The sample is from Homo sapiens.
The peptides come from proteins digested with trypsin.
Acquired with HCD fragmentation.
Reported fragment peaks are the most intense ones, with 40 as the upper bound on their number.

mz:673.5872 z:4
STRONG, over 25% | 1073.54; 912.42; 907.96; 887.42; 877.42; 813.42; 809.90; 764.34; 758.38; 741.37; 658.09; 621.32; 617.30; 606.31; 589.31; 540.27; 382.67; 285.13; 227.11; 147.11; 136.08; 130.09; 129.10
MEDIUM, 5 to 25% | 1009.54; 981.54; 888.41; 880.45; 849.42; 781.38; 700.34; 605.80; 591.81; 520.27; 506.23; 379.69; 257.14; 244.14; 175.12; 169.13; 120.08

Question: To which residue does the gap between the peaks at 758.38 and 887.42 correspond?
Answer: The residue mass of glutamate (E) is 129.04, which matches the gap of 129.04.

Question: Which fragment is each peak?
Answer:
imm(F): 120.08
y1-H2O: 129.10
y1-NH3: 130.09
imm(Y): 136.08
y1: 147.11
b2-NH3: 227.11
b2: 244.14
internal HF-CO: 257.14
internal HF: 285.13
y7++: 379.69
b6++: 382.67
y5: 520.27
y14+++: 540.27
a5: 589.31
b10++: 605.80
b10++ iso1: 606.31
b5: 617.30
y6: 621.32
b6-CH4SO: 700.34
y13++: 741.37
y7: 758.38
b6: 764.34
y14++: 809.90
b7-CH4SO: 813.42
a7: 849.42
b7: 877.42
y8: 887.42
y16++: 907.96
b9-CH4SO: 1009.54
b9: 1073.54

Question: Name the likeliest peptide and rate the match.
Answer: {"SRPEFM[+15.9949]LPVHFYGKVEHTNTGTK": "99%"}

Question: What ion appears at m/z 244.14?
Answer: The peak at m/z 244.14 is the ion b2, which here means the first 2 residues (SR), charge 1+.

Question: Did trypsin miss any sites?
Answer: The number of missed sites is 1: after K14.

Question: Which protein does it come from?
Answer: Glycogen phosphorylase, liver form (PYGL, P06737), residues 193 to 215.

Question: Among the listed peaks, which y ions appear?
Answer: y1, y5, y6, y7, y8, y13, y14 and y16.